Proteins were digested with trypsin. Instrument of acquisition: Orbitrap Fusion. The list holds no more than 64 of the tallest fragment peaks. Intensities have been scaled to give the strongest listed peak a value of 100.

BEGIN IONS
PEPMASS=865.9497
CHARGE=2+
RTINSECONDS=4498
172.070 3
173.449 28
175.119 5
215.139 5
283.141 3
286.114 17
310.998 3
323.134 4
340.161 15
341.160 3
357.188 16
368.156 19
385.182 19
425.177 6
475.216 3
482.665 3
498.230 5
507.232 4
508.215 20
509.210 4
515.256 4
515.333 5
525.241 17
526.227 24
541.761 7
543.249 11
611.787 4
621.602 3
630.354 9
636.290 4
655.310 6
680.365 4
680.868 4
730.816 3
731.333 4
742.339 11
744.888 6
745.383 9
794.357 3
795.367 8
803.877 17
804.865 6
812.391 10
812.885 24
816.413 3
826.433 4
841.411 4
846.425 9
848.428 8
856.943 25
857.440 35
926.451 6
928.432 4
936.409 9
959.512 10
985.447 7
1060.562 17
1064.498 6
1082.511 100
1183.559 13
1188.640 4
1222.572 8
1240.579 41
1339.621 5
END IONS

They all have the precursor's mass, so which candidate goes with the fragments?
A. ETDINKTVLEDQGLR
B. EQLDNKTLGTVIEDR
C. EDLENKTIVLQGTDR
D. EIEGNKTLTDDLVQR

Answer: D
Matched ions (b and y): 1 for A, 2 for B, 1 for C and 11 for D.

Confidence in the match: confident, 99%
Ions assigned: 857.440 -> parent-17^2, 856.943 -> parent-18^2, 1060.562 -> y9, 543.249 -> b5, 959.512 -> y8, 745.383 -> y6, 630.354 -> y5, 846.425 -> y7, 744.888 -> y13^2, 175.119 -> y1, 215.139 -> a2, 515.333 -> y4, 680.868 -> y12^2 13C, 1188.640 -> y10, 680.365 -> y12^2